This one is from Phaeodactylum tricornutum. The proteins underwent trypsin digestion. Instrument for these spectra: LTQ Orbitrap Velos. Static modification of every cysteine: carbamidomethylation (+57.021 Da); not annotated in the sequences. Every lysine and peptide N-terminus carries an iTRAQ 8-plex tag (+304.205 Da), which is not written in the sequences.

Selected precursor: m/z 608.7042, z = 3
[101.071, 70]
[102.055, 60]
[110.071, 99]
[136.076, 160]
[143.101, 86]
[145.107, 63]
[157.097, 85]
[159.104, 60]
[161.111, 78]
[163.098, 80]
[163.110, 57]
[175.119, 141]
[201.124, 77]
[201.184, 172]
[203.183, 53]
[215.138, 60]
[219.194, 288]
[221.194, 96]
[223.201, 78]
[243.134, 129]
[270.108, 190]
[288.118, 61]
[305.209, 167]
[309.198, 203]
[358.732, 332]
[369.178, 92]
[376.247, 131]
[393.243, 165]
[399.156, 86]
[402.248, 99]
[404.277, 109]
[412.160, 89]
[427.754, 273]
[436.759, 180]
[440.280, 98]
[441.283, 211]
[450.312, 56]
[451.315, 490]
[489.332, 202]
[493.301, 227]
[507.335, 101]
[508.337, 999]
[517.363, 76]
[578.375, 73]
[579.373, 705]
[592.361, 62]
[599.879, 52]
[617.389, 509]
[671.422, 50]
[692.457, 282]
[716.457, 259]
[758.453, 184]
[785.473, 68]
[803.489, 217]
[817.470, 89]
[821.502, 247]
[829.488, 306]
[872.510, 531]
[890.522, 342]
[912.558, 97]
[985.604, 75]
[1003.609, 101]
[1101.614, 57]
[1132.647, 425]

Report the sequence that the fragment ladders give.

At charge 3+, a precursor m/z of 608.7042 gives a neutral mass of 1823.091 Da.

From a start of water plus a proton (19.018), the y ions read from the C-terminal end:
y1 451.315: +432.297 = K(+304.21)
y2 508.337: +57.022 = G
y3 579.373: +71.036 = A
y4 692.457: +113.084 = L/I
y5 821.502: +129.045 = E
From the final y ion to the whole peptide (MH+): 1002.60 = unidentified residues

Take a proton (1.007) as the start and read the b series from the N-terminus:
b1 376.247: +375.240 = A with the terminal +304.21
b2 489.332: +113.085 = L/I
b3 617.389: +128.057 = Q
b4 716.457: +99.068 = V
b5 803.489: +87.032 = S
b6 890.522: +87.033 = S
b7 1003.609: +113.087 = L/I
b8 1132.647: +129.038 = E

With a calculated mass of 1823.098 Da, ALQVSSIELAGK is the matched peptide. The mass differences alone cannot distinguish L from I.

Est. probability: 99%
Interpreted peaks: {"imm Q": 101.071, "imm E": 102.055, "internal SI": 201.124, "internal IE-28": 215.138, "internal IE": 243.134, "whole tag": 305.209, "b1": 376.247, "y5-18^2": 402.248, "y1": 451.315, "b2": 489.332, "y2": 508.337, "y3": 579.373, "b3": 617.389, "y4": 692.457, "b4": 716.457, "b5-18": 785.473, "b5": 803.489, "y5": 821.502, "b6-18": 872.510, "b6": 890.522, "b7": 1003.609, "b8": 1132.647}